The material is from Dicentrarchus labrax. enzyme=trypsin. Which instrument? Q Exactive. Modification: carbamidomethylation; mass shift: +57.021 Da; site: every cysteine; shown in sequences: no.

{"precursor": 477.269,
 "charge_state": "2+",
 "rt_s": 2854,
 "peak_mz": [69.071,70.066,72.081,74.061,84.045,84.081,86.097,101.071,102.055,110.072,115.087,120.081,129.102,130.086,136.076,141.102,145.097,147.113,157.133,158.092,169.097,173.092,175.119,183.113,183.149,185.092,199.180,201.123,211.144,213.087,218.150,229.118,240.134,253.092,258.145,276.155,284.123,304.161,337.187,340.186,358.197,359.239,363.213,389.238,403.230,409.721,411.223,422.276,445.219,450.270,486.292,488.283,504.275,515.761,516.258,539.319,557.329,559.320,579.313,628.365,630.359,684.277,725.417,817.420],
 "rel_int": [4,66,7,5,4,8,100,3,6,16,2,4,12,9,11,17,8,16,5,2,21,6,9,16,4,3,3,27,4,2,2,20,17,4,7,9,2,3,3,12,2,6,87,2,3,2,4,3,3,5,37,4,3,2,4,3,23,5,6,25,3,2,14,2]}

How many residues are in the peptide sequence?
Residue count: 9.

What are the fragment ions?
147.113 -> y1 +K, 276.155 -> y2 +E, 389.238 -> y3 +L, 486.292 -> y4 +P, 557.329 -> y5 +A, 628.365 -> y6 +A, 725.417 -> y7 +P, 363.213 -> y7^2, 229.118 -> b2 +ID, 129.102 -> y1-H2O, 130.086 -> y1-NH3, 258.145 -> y2-H2O, 539.319 -> y5-H2O, 201.123 -> a2, 141.102 -> internal PA-CO, 169.097 -> internal PA, 183.149 -> internal PL-CO, 185.092 -> internal DP-CO, 211.144 -> internal PL, 213.087 -> internal DP, 240.134 -> internal PAA, 284.123 -> internal DPA, 337.187 -> internal PAAP, 340.186 -> internal PLE, 411.223 -> internal APLE, 450.270 -> internal PAAPL, 579.313 -> internal PAAPLE, 70.066 -> P immonium, 84.045 -> E-H2O immonium, 84.081 -> K-NH3 immonium, 86.097 -> L/I immonium, 102.055 -> E immonium

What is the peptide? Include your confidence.
1) IDPAAPLEK - 0.99